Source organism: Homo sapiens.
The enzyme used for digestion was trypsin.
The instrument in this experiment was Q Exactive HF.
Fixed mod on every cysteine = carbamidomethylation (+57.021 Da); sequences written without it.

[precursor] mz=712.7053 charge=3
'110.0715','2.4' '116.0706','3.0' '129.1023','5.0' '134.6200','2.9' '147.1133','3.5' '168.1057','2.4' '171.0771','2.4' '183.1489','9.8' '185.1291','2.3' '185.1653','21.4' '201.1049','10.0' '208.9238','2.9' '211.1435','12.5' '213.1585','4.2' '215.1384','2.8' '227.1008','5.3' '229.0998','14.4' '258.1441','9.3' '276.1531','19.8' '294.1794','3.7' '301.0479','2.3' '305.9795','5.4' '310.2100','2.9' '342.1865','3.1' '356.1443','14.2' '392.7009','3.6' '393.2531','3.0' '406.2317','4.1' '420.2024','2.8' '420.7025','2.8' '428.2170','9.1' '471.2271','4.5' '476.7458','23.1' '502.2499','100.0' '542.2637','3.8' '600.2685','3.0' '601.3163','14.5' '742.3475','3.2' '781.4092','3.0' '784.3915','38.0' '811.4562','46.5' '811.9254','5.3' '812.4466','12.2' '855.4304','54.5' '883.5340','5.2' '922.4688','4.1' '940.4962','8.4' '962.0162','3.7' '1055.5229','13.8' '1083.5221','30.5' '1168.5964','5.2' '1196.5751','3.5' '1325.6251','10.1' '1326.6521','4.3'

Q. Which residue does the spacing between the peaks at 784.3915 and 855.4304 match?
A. gap=71.0389; residue=alanine (A); residue mass=71.0371

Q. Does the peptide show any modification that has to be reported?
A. The answer is no.

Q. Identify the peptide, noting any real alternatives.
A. LAARQEDAPMIEPLVPEEK, probability 99%

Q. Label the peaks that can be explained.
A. y1-H2O = 129.1023; y1 = 147.1133; int(PL-CO) = 183.1489; b2 = 185.1291; int(LV-CO) = 185.1653; int(PM-CO) = 201.1049; int(PL) = 211.1435; int(LV) = 213.1585; int(EP) = 227.1008; int(PM) = 229.0998; y2-H2O = 258.1441; y2 = 276.1531; int(PLV) = 310.2100; int(PMI) = 342.1865; int(PEE) = 356.1443; b7²⁺ = 392.7009; y7²⁺ = 406.2317; b8²⁺ = 428.2170; int(PMIE) = 471.2271; b9²⁺ = 476.7458; y4 = 502.2499; b10²⁺ = 542.2637; y5 = 601.3163; b7 = 784.3915; y7 = 811.4562; b8 = 855.4304; b17-NH3²⁺ = 922.4688; y8 = 940.4962; a10 = 1055.5229; b10 = 1083.5221